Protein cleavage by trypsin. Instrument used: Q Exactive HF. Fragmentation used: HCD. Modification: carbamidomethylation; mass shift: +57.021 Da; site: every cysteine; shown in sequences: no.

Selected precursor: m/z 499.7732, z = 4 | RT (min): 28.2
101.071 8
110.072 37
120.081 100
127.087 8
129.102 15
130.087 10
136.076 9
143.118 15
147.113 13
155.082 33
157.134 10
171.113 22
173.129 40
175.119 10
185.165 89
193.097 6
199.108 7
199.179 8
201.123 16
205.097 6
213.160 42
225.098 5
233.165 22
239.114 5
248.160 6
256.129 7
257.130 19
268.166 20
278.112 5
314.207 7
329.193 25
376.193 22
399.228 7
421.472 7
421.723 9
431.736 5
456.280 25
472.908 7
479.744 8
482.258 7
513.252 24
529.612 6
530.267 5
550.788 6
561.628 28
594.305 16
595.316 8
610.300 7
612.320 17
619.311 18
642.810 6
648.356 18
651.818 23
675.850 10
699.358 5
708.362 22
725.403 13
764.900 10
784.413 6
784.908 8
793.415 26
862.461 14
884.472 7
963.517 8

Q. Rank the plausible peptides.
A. LVTPGLIDSHTHLVHGGSR
Certainty: 99%

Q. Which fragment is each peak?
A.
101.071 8 ?
110.072 37 imm. H
120.081 100 ?
127.087 8 int. PG-CO
129.102 15 ?
130.087 10 ?
136.076 9 ?
143.118 15 int. GL-CO
147.113 13 ?
155.082 33 int. PG
157.134 10 ?
171.113 22 int. GL
173.129 40 int. VT-CO
175.119 10 y1
185.165 89 a2
193.097 6 ?
199.108 7 int. TP
199.179 8 ?
201.123 16 int. VT
205.097 6 ?
213.160 42 b2
225.098 5 int. SH
233.165 22 ?
239.114 5 int. HT
248.160 6 ?
256.129 7 int. TPG
257.130 19 y5(2+)
268.166 20 int. PGL
278.112 5 ?
314.207 7 b3
329.193 25 ?
376.193 22 y4
399.228 7 ?
421.472 7 y16(4+)
421.723 9 y16(4+)+i
431.736 5 y8(2+)
456.280 25 ?
472.908 7 ?
479.744 8 ?
482.258 7 y9(2+)
513.252 24 y5
529.612 6 ?
530.267 5 ?
550.788 6 y10(2+)
561.628 28 y16(3+)
594.305 16 y11(2+)
595.316 8 y17(3+)
610.300 7 ?
612.320 17 y6
619.311 18 ?
642.810 6 y12-H2O(2+)
648.356 18 ?
651.818 23 y12(2+)
675.850 10 ?
699.358 5 y13-H2O(2+)
708.362 22 y13(2+)
725.403 13 y7
764.900 10 y14(2+)
784.413 6 y15-H2O(2+)
784.908 8 ?
793.415 26 y15(2+)
862.461 14 y8
884.472 7 ?
963.517 8 y9